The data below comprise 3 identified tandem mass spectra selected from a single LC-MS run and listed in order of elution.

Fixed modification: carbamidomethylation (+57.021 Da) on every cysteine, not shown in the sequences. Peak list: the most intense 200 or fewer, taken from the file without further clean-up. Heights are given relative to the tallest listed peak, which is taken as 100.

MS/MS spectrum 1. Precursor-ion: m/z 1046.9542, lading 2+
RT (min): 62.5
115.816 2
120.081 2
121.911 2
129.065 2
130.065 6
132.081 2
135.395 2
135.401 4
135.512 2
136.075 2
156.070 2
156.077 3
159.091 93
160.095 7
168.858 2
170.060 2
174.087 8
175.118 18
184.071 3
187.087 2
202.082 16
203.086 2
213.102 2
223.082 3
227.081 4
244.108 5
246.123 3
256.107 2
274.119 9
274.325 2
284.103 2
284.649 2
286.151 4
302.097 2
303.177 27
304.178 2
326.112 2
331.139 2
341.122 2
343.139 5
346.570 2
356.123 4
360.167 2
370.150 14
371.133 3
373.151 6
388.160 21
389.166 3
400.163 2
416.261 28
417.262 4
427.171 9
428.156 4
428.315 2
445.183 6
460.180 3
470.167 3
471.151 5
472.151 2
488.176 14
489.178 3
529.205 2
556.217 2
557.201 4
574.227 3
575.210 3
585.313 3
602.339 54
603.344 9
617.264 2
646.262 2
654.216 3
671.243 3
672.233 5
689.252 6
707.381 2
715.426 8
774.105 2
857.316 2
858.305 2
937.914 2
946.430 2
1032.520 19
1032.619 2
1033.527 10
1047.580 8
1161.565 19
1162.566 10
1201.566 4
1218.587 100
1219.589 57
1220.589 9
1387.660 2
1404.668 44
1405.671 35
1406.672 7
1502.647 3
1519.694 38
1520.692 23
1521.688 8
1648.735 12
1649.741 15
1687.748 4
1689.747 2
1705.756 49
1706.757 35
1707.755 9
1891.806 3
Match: NSWGEDWGED(-h2o)GYIWIQR
Reliability: 0.85
Could also be: none in contention
Labelled peaks: Imm-Y (136.075), Imm-W (159.091), Imm-W+i (160.095), a2 (174.087), y1 (175.118), b2-H2O (184.071), b2 (202.082), b2+i (203.086), int WG (244.108), int SW-CO (246.123), int SW-H2O (256.107), int SW (274.119), y2-NH3 (286.151), int GED (302.097), y2 (303.177), y2+i (304.178), int SWG (331.139), a3 (360.167), b3-H2O (370.150), b3-NH3 (371.133), int WGE (373.151), b3 (388.160), b3+i (389.166), y3 (416.261), y3+i (417.262), b4-H2O (427.171), b4-NH3 (428.156), b4 (445.183), int SWGE (460.180), int WGED(-h2o) (470.167), int WGED (488.176), int WGED+i (489.178), b5-H2O (556.217), b5-NH3 (557.201), b5 (574.227), y4-NH3 (585.313), y4 (602.339), y4+i (603.344), b6-H2O (671.243), b6 (689.252), y5 (715.426), b7-H2O (857.316), b7-NH3 (858.305), y15-NH3^2 (937.914), y15^2 (946.430), y8 (1032.520), y8+i (1033.527), y9 (1161.565), y9+i (1162.566), y10-NH3 (1201.566), y10 (1218.587), y10+i (1219.589), y10+2i (1220.589), y11 (1404.668), y11+i (1405.671), y11+2i (1406.672), y12 (1519.694), y12+i (1520.692), y12+2i (1521.688), y13 (1648.735), y13+i (1649.741), y14-H2O (1687.748), y14 (1705.756), y14+i (1706.757), y14+2i (1707.755)

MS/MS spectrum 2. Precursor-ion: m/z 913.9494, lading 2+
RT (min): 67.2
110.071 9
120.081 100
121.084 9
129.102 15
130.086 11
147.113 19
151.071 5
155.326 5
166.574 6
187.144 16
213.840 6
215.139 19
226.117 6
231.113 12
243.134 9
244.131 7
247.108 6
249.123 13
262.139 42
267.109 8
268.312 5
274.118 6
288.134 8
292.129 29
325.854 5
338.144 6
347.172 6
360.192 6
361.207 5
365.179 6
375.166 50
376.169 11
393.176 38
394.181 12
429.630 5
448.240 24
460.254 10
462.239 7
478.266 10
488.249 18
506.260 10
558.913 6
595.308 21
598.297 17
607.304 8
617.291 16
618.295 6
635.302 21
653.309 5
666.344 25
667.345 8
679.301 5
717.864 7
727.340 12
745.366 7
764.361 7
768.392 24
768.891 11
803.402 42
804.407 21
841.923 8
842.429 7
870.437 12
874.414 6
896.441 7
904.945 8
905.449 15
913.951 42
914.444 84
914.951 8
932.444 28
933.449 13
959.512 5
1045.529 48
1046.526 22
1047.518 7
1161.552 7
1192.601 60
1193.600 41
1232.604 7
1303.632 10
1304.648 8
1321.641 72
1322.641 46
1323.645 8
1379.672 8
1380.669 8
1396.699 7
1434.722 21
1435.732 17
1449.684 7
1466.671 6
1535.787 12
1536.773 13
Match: SGFTLEFLEHAFSVDK
Reliability: 0.99
Could also be: none in contention
Labelled peaks: Imm-H (110.071), Imm-F (120.081), Imm-F+i (121.084), y1-H2O (129.102), y1-NH3 (130.086), y1 (147.113), int TL-CO (187.144), int TL (215.139), int FT-H2O (231.113), int LE (243.134), y2-H2O (244.131), int FT (249.123), y2 (262.139), int EH (267.109), b3-H2O (274.118), b3 (292.129), int EHA (338.144), y3 (361.207), a4 (365.179), b4-H2O (375.166), b4-H2O+i (376.169), b4 (393.176), b4+i (394.181), y4 (448.240), a5 (478.266), b5-H2O (488.249), b5 (506.260), y5 (595.308), a6 (607.304), b6-H2O (617.291), b6-H2O+i (618.295), b6 (635.302), y6 (666.344), y6+i (667.345), y12^2 (717.864), b7-H2O (764.361), y13^2 (768.392), y13^2+i (768.891), y7 (803.402), y7+i (804.407), y14^2 (841.923), y14^2+i (842.429), y15^2 (870.437), parent-H2O^2 (904.945), parent-H2O^2+i (905.449), parent^2 (913.951), y8 (932.444), y8+i (933.449), y9 (1045.529), y9+i (1046.526), b10 (1161.552), y10 (1192.601), y10+i (1193.600), b11 (1232.604), y11-H2O (1303.632), y11 (1321.641), y11+i (1322.641), y11+2i (1323.645), b12 (1379.672), b12+i (1380.669), y12 (1434.722), y12+i (1435.732)

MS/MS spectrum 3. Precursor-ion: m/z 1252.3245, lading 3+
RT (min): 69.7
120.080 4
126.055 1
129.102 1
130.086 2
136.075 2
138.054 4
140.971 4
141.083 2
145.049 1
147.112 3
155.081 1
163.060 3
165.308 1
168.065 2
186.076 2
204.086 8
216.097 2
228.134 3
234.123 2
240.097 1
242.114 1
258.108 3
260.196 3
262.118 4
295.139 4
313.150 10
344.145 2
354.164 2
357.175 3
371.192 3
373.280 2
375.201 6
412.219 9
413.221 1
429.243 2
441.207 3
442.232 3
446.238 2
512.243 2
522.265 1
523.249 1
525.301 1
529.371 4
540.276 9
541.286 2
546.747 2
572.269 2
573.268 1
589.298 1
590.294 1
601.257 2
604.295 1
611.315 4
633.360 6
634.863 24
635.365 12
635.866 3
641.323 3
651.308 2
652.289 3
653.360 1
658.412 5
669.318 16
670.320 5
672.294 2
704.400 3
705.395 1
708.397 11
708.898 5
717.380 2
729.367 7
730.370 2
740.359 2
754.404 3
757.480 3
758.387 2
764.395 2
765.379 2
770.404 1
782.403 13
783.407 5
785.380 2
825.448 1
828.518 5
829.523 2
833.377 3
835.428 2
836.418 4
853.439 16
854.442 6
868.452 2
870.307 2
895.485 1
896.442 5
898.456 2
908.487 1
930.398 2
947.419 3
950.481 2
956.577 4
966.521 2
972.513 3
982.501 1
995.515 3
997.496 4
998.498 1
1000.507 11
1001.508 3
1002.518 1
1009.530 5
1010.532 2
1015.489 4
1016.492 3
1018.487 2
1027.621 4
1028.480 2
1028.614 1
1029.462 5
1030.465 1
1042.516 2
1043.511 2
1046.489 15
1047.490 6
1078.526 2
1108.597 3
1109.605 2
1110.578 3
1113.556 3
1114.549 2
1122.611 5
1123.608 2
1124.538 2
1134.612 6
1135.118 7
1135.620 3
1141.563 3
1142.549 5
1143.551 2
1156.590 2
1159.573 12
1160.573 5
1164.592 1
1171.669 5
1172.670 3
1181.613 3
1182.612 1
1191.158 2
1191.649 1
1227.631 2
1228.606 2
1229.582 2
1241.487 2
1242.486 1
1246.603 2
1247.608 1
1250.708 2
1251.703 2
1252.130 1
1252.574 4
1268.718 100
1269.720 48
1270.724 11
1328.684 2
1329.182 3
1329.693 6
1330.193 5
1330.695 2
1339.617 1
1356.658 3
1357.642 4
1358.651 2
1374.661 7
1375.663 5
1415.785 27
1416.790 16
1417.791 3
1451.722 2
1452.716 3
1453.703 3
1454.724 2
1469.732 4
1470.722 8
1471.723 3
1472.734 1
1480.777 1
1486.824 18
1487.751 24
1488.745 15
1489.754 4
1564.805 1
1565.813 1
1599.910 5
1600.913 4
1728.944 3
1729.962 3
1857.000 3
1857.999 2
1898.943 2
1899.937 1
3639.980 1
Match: NFLAGSQDNVISQIPSQVQELAFPGSAQAVEK(fo)LLK
Reliability: 0.90
Could also be: none in contention
Labelled peaks: Imm-F (120.080), y1-H2O (129.102), y1-NH3 (130.086), y1 (147.112), int PG (155.081), int SQ (216.097), int QV (228.134), a2 (234.123), int QE-H2O (240.097), int PGS (242.114), int QE (258.108), y2 (260.196), b2 (262.118), int PSQ-H2O (295.139), int PSQ (313.150), int VQE (357.175), int QEL (371.192), y3 (373.280), b3 (375.201), int PSQV (412.219), int PSQV+i (413.221), int PGSAQ (441.207), int DNVI (442.232), b4 (446.238), int PGSAQA (512.243), y4 (529.371), int PSQVQ (540.276), b6 (590.294), y12^2 (634.863), y12^2+i (635.365), y12^2+2i (635.866), y5 (658.412), int PSQVQE (669.318), int PSQVQE+i (670.320), y13^2 (708.397), y13^2+i (708.898), y6 (757.480), y7 (828.518), y7+i (829.523), b8 (833.377), b9-NH3 (930.398), b9 (947.419), y8 (956.577), a10 (1018.487), y9 (1027.621), b10-H2O (1028.480), b10-NH3 (1029.462), b10-NH3+i (1030.465), b10 (1046.489), b10+i (1047.490), y21^2 (1134.612), y21^2+i (1135.118), y21^2+2i (1135.620), b11-H2O (1141.563), b11-NH3 (1142.549), b11-NH3+i (1143.551), b11 (1159.573), b11+i (1160.573), y11 (1171.669), y11+i (1172.670), y22^2 (1191.158), b12-NH3 (1229.582), b12 (1246.603), b12+i (1247.608), y12-H2O (1250.708), y12-H2O+i (1251.703), y12 (1268.718), y12+i (1269.720), y12+2i (1270.724), b13-H2O (1356.658), b13-NH3 (1357.642), b13-NH3+i (1358.651), b13 (1374.661), b13+i (1375.663), y13 (1415.785), y13+i (1416.790), y13+2i (1417.791), b14-H2O (1469.732), b14-NH3 (1470.722), b14-NH3+i (1471.723), b14-NH3+2i (1472.734), y14 (1486.824), b14 (1487.751), b14+i (1488.745), b14+2i (1489.754), y15 (1599.910), y15+i (1600.913), y16 (1728.944), y16+i (1729.962), y17 (1857.000), y17+i (1857.999), b18 (1898.943), b18+i (1899.937)

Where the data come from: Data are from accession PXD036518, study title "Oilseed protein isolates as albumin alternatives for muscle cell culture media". The peptides result from digestion with trypsin. The spectra come from Orbitrap Exploris 480, and fragmentation was by HCD.